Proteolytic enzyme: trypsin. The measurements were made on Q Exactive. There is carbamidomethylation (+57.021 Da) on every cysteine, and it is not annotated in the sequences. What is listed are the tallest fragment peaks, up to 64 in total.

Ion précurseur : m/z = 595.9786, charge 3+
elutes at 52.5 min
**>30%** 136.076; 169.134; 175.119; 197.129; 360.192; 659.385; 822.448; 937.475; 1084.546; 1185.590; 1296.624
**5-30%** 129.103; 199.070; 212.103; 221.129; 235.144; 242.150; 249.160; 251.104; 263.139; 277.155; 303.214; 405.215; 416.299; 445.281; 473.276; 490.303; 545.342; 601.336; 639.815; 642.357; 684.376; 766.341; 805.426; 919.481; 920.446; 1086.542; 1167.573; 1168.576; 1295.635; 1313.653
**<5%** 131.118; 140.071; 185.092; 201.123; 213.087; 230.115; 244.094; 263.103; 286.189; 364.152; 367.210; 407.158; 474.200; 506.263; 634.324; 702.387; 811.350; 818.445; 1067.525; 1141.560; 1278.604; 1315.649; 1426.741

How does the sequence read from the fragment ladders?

From precursor m/z 595.9786 and charge 3+, the neutral mass comes to 1784.914 Da.

y-ion series, C-terminus onward, starting at 19.018 (water plus a proton):
y1 175.119: +156.101 = R
y2 303.214: +128.095 = K
y3 416.299: +113.085 = L/I
y4 545.342: +129.043 = E
y5 659.385: +114.043 = N
y6 822.448: +163.063 = Y
y7 937.475: +115.027 = D
y8 1084.546: +147.071 = F
y9 1185.590: +101.044 = T
y10 1313.653: +128.063 = Q
y11 1426.741: +113.088 = L/I
Gap between the last y ion and the whole peptide (MH+): 359.18 = a stretch that the mass alone does not identify

b ladder (N-terminus first), start = proton (1.007):
b2 197.129: +196.122 = possibly P + V (order not shown)
b3 360.192: +163.063 = Y
b4 473.276: +113.084 = L/I
b5 601.336: +128.060 = Q
b6 702.387: +101.051 = T

That gives [gap 196.122]YLQTFDYNELKR; these steps do not settle the rest. L stands for leucine or isoleucine, which have the same mass.

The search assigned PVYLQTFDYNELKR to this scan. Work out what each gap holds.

PV weighs 196.121, for the gap of 196.122.
Its calculated mass is 1784.910 Da, and the precursor gives 1784.914.

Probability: 0.99
Peak identities:
- y1, 175.119
- y2, 303.214
- y3, 416.299
- y4, 545.342
- y5, 659.385
- y6, 822.448
- y7, 937.475
- y8, 1084.546
- y9, 1185.590
- y10, 1313.653
- y11, 1426.741
- b2, 197.129
- b3, 360.192
- b4, 473.276
- b5, 601.336
- b6, 702.387
- y2-NH3, 286.189
- y5-NH3, 642.357
- y6-NH3, 805.426
- y7-NH3, 920.446
- y8-NH3, 1067.525
- y9-H2O, 1167.573
- y9-NH3, 1168.576
- y10-H2O, 1295.635
- y10-NH3, 1296.624
- b6-H2O, 684.376
- a2, 169.134
- a4, 445.281
- internal QT-H2O, 212.103
- internal QT, 230.115
- internal VY-CO, 235.144
- internal LQ, 242.150
- internal NE, 244.094
- internal YL-CO, 249.160
- internal FD, 263.103
- internal VY, 263.139
- internal YL, 277.155
- internal TFD, 364.152
- internal YLQ, 405.215
- internal YNE, 407.158
- internal YLQT, 506.263
- Imm-Y, 136.076